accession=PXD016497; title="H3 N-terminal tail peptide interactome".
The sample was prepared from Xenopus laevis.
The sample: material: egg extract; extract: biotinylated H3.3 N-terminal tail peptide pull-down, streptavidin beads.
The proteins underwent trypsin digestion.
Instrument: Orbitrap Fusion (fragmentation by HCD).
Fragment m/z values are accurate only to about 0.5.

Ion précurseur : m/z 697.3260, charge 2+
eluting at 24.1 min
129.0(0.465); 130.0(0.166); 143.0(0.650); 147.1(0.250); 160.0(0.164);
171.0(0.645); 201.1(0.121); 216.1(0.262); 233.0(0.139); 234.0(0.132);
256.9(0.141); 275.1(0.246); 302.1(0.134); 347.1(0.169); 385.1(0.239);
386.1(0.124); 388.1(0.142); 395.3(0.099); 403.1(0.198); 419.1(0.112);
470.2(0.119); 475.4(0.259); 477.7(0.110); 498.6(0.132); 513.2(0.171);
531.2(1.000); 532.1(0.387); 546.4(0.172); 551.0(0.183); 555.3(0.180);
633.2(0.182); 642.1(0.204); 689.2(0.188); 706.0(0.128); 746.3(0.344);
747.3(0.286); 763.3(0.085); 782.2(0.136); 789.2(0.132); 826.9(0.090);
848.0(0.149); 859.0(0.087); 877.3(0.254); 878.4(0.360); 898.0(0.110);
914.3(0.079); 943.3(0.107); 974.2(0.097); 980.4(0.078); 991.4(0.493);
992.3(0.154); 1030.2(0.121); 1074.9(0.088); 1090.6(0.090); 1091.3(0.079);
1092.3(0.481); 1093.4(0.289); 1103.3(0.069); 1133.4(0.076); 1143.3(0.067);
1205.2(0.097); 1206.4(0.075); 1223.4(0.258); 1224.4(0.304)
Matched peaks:
* 147.1 = y1
* 531.2 = y5
* 746.3 = y7
* 877.3 = y8
* 991.4 = y9
* 1092.3 = y10
* 1223.4 = y11
* 171.0 = b2
* 302.1 = b3
* 403.1 = b4
* 129.0 = y1-H2O
* 513.2 = y5-H2O
* 1206.4 = y11-NH3
* 385.1 = b4-H2O
* 943.3 = b9-NH3
* 143.0 = a2
* 532.1 = y5 iso1
* 992.3 = y9 iso1
* 1093.4 = y10 iso1
Best hit: AVMTNMSQPTADK (confidence 99%)
Modifications: none
Bonds covered: 7 of 12
Neutral mass: 1392.637 Da
Order not shown by the fragments: A1-V2, S7-Q8, P9-D12